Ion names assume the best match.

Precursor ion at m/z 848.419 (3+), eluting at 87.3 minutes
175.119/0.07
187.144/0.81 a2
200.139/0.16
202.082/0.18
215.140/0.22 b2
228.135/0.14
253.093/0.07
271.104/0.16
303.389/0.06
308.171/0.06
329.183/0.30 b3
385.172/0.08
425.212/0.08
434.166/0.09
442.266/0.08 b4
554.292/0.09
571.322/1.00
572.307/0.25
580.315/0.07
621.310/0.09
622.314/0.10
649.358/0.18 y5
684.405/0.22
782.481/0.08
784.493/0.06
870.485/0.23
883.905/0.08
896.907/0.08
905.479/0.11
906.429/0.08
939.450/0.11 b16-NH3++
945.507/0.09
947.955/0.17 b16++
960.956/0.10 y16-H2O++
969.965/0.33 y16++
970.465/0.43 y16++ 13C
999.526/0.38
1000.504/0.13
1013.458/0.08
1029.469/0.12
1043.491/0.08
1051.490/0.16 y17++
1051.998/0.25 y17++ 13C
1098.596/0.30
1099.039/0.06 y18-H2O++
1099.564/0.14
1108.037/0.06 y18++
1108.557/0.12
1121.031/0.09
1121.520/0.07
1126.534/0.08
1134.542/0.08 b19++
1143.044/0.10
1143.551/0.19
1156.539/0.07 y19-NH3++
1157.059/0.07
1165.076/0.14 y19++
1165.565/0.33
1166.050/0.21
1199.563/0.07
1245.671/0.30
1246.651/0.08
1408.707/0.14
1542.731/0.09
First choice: TINLYPLTNYTFGTKEPLYEK and a calcium ion in place of two protons (+37.947 Da), position not fixed by the fragments
Match confidence: toss-up, 40%
Neutral mass: 2542.235 Da

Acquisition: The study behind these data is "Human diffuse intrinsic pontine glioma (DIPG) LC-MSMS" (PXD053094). Sample origin: Homo sapiens. Recorded for this sample: material: anti-Flag immunoprecipitate from whole-cell lysate; extract: Flag affinity pull-down, SDS-PAGE gel bands. Enzyme: trypsin. The fragmentation method was HCD, and the measurements were made on Q Exactive HF.